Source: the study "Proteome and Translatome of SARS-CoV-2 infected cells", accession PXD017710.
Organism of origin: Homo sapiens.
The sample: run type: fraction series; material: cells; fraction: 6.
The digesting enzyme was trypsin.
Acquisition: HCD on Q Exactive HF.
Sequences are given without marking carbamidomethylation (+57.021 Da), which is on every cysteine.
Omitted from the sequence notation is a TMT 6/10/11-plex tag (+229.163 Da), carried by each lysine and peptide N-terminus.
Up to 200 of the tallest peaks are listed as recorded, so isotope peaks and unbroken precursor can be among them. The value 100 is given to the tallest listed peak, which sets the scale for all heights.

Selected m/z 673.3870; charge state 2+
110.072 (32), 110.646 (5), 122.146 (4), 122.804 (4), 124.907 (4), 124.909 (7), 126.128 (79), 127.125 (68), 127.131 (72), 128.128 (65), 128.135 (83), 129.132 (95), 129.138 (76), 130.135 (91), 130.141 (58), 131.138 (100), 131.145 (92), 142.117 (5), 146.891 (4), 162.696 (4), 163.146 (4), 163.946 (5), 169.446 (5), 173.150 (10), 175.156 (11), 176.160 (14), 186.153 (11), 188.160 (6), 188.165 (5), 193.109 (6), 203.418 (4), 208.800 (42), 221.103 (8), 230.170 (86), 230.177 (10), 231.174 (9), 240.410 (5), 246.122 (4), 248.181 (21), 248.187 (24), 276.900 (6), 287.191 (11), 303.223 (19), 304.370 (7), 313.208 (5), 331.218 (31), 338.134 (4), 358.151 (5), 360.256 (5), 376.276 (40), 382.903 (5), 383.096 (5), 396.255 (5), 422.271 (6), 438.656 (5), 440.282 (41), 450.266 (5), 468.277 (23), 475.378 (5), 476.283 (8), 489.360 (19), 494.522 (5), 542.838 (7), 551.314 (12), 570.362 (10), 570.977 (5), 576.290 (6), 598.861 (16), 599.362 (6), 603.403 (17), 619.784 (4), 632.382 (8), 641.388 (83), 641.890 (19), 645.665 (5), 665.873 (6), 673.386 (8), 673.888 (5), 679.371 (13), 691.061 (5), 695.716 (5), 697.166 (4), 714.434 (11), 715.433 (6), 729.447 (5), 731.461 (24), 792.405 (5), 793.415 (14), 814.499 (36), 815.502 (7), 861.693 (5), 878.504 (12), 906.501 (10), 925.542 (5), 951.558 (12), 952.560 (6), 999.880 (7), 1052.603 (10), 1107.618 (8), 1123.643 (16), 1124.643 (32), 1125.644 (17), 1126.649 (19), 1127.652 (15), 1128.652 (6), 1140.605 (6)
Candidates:
1. THM[+15.9949]QNIK (very strong, 99%)
Chemical formula: C52[13C]8H102N14[15N]2O16S
Monoisotopic mass: 1344.7590 Da
Measured neutral mass: 1344.759 Da
Annotated peaks: 110.072 is immonium H, 126.128 is reporter ion, 127.125 is reporter ion, 127.131 is reporter ion, 128.128 is reporter ion, 128.135 is reporter ion, 129.132 is reporter ion, 129.138 is reporter ion, 130.135 is reporter ion, 130.141 is reporter ion, 131.138 is reporter ion, 131.145 is reporter ion, 230.170 is tag ion, 231.174 is tag ion 13C, 303.223 is a1, 331.218 is b1, 376.276 is y1, 440.282 is a2, 450.266 is b2-H2O, 468.277 is b2, 489.360 is y2, 551.314 is b3-CH4SO, 603.403 is y3, 641.388 is p-CH4SO(2+), 641.890 is p-CH4SO(2+) 13C, 673.386 is p(2+), 673.888 is p(2+) 13C, 679.371 is b4-CH4SO, 714.434 is y4-NH3, 715.433 is y4-NH3 13C, 731.461 is y4, 793.415 is b5-CH4SO, 814.499 is y5-CH4SO, 815.502 is y5-CH4SO 13C, 878.504 is y5, 906.501 is b6-CH4SO, 951.558 is y6-CH4SO, 952.560 is y6-CH4SO 13C